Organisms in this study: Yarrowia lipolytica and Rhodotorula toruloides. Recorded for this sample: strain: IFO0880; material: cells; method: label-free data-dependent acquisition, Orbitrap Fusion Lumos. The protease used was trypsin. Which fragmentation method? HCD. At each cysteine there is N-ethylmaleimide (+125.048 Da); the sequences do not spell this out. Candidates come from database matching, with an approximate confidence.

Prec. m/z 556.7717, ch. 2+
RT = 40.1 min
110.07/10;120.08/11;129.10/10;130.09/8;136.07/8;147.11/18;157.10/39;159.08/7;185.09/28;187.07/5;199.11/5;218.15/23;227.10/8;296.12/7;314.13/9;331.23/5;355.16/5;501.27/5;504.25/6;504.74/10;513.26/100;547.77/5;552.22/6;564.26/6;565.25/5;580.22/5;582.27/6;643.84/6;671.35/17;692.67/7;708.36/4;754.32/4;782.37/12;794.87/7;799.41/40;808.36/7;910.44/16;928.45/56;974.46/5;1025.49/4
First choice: SPEQD(-18.01)GWLAK - good
Formula: C50H73N13O16 | Calculated mass: 1111.5298 Da | Precursor error: -0.9 ppm | Explained intensity: 79% | Neutral mass: 1111.529 Da
Fragment annotation:
110.07/10 = none;120.08/11 = none;129.10/10 = y1-H2O;130.09/8 = y1-NH3;136.07/8 = none;147.11/18 = y1;157.10/39 = a2;159.08/7 = none;185.09/28 = b2;187.07/5 = none;199.11/5 = internal PE-CO;218.15/23 = y2;227.10/8 = internal PE;296.12/7 = b3-H2O;314.13/9 = b3;331.23/5 = y3;355.16/5 = internal PEQ;501.27/5 = none;504.25/6 = y9-H2O(2+);504.74/10 = y9-NH3(2+);513.26/100 = y9(2+);547.77/5 = p-H2O(2+);552.22/6 = none;564.26/6 = none;565.25/5 = none;580.22/5 = none;582.27/6 = none;643.84/6 = none;671.35/17 = y6;692.67/7 = none;708.36/4 = none;754.32/4 = none;782.37/12 = y7-NH3;794.87/7 = none;799.41/40 = y7;808.36/7 = none;910.44/16 = y8-H2O;928.45/56 = y8;974.46/5 = none;1025.49/4 = y9